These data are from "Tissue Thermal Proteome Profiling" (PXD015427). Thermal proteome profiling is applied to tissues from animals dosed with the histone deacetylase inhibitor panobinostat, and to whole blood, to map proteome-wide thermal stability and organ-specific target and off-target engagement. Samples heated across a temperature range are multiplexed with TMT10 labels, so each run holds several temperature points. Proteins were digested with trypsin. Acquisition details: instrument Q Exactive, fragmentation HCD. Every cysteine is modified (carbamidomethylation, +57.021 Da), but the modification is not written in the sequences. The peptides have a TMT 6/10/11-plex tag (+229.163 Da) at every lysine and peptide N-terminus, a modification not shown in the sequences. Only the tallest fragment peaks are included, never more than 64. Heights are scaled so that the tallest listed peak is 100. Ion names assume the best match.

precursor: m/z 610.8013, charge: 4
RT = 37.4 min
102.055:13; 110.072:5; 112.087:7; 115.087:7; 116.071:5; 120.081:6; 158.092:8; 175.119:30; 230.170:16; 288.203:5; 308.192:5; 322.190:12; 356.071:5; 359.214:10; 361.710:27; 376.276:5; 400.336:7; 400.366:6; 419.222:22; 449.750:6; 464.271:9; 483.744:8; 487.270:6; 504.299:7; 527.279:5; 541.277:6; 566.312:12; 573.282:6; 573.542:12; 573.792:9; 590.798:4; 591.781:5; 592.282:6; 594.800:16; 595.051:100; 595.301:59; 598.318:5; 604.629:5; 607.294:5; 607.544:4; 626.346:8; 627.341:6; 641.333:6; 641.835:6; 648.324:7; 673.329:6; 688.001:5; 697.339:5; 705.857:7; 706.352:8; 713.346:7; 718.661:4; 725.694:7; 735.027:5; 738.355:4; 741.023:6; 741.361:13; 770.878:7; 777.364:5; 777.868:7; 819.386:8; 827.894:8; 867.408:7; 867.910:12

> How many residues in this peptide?
The peptide is 17 residues long.

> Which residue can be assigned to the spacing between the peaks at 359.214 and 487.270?
gap=128.056; residue=glutamine (Q); residue mass=128.059

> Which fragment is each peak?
{"y1": 175.119, "y5(2+)": 361.710, "y6(2+)": 419.222, "precursor-64(4+)": 594.800, "whole tag": 230.170, "E immonium": 102.055, "b3(2+)": 322.190, "y4": 566.312, "b1": 359.214, "y7(2+)": 483.744, "y1-17": 158.092, "b3-17": 626.346, "R-17 immonium": 112.087, "y12(2+) M+1": 777.868, "y10(2+)": 648.324, "b9(2+)": 673.329, "F immonium": 120.081, "b7(2+)": 573.282, "y9(2+) M+1": 592.282, "b2": 487.270, "y9(2+)": 591.781, "y2": 288.203, "y12(2+)": 777.364}

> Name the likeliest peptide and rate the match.
EQRPM[Oxidation]EELSEEDRFMLR [0.99]

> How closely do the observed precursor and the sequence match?
With a calculated m/z of 610.8004, the error comes to +1.5 ppm.